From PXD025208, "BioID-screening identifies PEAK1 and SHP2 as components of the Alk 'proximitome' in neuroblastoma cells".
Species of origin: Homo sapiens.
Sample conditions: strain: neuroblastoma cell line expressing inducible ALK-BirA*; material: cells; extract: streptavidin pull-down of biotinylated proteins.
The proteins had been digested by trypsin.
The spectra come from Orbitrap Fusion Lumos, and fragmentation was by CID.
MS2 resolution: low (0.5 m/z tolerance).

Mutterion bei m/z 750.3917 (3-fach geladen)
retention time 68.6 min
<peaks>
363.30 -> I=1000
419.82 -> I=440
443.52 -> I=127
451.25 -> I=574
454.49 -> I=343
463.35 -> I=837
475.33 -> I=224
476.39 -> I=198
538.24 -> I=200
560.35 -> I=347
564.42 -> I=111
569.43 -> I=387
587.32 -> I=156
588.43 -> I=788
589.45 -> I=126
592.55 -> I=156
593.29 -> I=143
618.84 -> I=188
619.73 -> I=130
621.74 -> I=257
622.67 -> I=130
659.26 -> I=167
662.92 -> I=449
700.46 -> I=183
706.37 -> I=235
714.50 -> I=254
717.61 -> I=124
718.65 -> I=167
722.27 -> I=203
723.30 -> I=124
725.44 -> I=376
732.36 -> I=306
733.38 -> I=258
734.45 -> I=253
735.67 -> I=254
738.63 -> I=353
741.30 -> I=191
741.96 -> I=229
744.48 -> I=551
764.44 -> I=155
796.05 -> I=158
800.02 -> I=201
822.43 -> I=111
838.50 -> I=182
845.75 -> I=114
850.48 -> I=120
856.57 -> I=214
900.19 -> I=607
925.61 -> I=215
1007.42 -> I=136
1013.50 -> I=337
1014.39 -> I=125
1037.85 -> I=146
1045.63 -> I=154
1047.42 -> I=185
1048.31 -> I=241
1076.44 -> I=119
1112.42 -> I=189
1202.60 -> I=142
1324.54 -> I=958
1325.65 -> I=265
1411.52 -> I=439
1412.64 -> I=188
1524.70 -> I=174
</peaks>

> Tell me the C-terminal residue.
Residue: arginine (R).

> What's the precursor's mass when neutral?
The calculation (m/z − 1.00728) × 3 returns 2248.153 Da.

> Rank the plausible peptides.
[TMTpro]-GILHLSPDVYQEMEASR (prob. 0.99)

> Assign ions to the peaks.
y5: 593.29
y6: 722.27
y7: 850.48
y8: 1013.50
y9: 1112.42
y11: 1324.54
y11++: 662.92
y12: 1411.52
y12++: 706.37
y13: 1524.70
y15+++: 592.55
b2: 475.33
b3: 588.43
b4: 725.44
b4++: 363.30
b5: 838.50
b5++: 419.82
b6: 925.61
b6++: 463.35
b8++: 569.43
b9++: 618.84
b10++: 700.46
b11++: 764.44
b16++: 1037.85
y14-H2O++: 822.43
a3: 560.35
precursor-H2O+++: 744.48
b3 iso1: 589.45
y6 iso1: 723.30
y8 iso1: 1014.39
y11 iso1: 1325.65
y12 iso1: 1412.64

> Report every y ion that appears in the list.
y5, y6, y7, y8, y9, y11, y12, y13 and y15.

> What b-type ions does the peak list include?
b2, b3, b4, b5, b6, b8, b9, b10, b11 and b16.

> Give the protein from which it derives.
Double-stranded RNA-binding protein Staufen homolog 2 (STAU2, Q9NUL3), residues 411 to 427.